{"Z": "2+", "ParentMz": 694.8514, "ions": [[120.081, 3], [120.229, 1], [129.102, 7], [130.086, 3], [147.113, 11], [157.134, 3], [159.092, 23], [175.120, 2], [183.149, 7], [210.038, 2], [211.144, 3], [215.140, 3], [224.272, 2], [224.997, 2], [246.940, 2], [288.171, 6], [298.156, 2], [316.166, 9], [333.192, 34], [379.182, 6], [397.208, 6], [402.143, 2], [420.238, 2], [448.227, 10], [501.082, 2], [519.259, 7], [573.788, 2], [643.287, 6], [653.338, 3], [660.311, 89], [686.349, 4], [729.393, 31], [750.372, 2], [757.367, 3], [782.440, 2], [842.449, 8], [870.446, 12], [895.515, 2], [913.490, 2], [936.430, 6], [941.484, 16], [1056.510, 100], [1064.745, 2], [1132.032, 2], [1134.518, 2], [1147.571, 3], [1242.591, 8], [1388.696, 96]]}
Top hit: RGYAPDPIADWK (99%)
Modifications: none
Precursor error: -0.1 ppm
Backbone bonds with an ion: 7 of 11
Precursor neutral mass: 1387.688 Da
Peak annotations: y1 (147.113), y2 (333.192), y4 (519.259), y6 (729.393), b4 (448.227), b6 (660.311), b7 (757.367), b7^2+ (379.182), b8 (870.446), b9 (941.484), b10 (1056.510), b11 (1242.591), y1-H2O (129.102), y1-NH3 (130.086), y2-NH3 (316.166), b6-NH3 (643.287), a4 (420.238), a8 (842.449), a9 (913.490), parent (1388.696), internal PI-CO (183.149), internal PI (211.144), internal DPIA (397.208), imm W (159.092)

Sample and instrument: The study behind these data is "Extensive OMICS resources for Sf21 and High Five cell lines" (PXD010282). Species in the dataset: Spodoptera frugiperda and Trichoplusia ni. Recorded for this sample: strain: High Five; material: cells; extract: tryptic peptides, high pH reversed-phase prefractionated; method: MaxQuant Andromeda peak list, HCD FTMS. Proteins were cut into peptides with trypsin. Processing: isotope clusters collapsed and converted to charge 1; other peaks left as measured.